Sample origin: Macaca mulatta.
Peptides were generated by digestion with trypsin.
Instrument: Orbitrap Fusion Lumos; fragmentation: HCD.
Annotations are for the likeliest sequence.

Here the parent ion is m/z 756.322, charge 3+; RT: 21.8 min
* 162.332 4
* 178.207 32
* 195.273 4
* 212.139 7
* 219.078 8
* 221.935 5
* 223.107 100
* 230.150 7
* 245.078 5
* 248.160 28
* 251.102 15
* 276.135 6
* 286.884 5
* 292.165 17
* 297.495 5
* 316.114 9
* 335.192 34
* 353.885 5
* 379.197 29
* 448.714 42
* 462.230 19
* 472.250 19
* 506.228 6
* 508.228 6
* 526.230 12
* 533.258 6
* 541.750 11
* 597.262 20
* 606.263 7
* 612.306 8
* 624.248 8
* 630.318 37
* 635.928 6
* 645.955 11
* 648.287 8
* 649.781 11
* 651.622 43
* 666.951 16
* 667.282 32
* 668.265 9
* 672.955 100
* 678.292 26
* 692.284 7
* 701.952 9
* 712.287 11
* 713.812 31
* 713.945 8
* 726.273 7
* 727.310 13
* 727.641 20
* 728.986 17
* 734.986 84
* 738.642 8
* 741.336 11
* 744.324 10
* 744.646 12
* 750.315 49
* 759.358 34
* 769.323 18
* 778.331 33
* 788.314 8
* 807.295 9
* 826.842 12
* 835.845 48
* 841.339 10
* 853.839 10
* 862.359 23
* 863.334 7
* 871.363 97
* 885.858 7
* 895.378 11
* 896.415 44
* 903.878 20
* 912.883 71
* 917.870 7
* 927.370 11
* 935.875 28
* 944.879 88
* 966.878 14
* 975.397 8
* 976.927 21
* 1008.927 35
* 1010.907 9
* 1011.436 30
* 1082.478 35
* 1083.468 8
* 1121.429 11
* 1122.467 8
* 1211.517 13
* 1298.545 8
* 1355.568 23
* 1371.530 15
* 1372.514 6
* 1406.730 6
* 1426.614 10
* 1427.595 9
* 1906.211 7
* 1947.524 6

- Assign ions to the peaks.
  248.160: y(2) +TK
335.192: y(3) +S
472.250: y(4) +H
630.318: y(6) +GT
759.358: y(7) +E
896.415: y(8) +H
448.714: y(8) 2+
1011.436: y(9) +D
506.228: y(9) 2+
1082.478: y(10) +A
541.750: y(10) 2+
1211.517: y(11) +E
606.263: y(11) 2+
1298.545: y(12) +S
649.781: y(12) 2+
1355.568: y(13) +G
678.292: y(13) 2+
1426.614: y(14) +A
713.812: y(14) 2+
778.331: y(15) 2+ +E
835.845: y(16) 2+ +D
871.363: y(17) 2+ +A
944.879: y(18) 2+ +M[+15.9949]
1008.927: y(19) 2+ +K
672.955: y(19) 3+
727.310: y(20) 3+ +Y
251.102: b(2) +SY
379.197: b(3) +K
526.230: b(4) +M[+15.9949]
597.262: b(5) +A
712.287: b(6) +D
841.339: b(7) +E
1371.530: b(13)
966.878: b(18) 2+
230.150: y(2)-H2O
612.306: y(6)-H2O
769.323: y(15)-H2O 2+
826.842: y(16)-H2O 2+
862.359: y(17)-H2O 2+
912.883: y(18)-CH4SO 2+
935.875: y(18)-H2O 2+
976.927: y(19)-CH4SO 2+
462.230: b(4)-CH4SO
508.228: b(4)-H2O
223.107: a(2)
734.986: prec-CH4SO 3+
750.315: prec-H2O 3+
219.078: internal M[+15.9949]A
245.078: internal DE
276.135: internal KM[+15.9949]
292.165: internal YK
316.114: internal ADE
727.641: y(20) 3+ isotope

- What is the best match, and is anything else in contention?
  SYKM[+15.9949]ADEAGSEADHEGTHSTK (confidence 0.99)